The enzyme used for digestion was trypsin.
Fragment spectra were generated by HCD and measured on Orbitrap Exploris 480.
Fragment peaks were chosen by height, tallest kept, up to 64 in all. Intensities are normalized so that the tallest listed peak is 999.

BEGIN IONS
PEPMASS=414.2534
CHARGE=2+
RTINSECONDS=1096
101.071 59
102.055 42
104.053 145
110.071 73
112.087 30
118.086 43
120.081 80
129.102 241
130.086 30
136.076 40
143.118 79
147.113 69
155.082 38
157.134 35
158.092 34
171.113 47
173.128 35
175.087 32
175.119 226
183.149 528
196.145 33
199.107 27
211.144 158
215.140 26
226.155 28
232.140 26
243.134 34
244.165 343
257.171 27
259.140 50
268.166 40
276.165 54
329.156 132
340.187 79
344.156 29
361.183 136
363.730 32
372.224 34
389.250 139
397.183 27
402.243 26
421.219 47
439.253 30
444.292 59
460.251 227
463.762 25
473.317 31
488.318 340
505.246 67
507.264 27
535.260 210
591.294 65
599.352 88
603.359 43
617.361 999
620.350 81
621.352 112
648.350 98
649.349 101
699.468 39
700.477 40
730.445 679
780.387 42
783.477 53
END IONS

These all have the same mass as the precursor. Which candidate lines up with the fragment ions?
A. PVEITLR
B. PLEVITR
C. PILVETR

(B)
Matched b and y ions per candidate: 4 for A, 9 for B and 5 for C.

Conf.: firm
What each peak is:
617.36	y5+
730.45	y6+
183.15	a2+
488.32	y4+
175.12	y1+
211.14	b2+
389.25	y3+
599.35	y5-H2O+
340.19	b3+
276.17	y2+
259.14	y2-NH3+
102.06	E immonium
372.22	y3-NH3+
243.13	internal-LE
158.09	y1-NH3+
112.09	R-NH3 immonium
439.25	b4+
215.14	internal-IT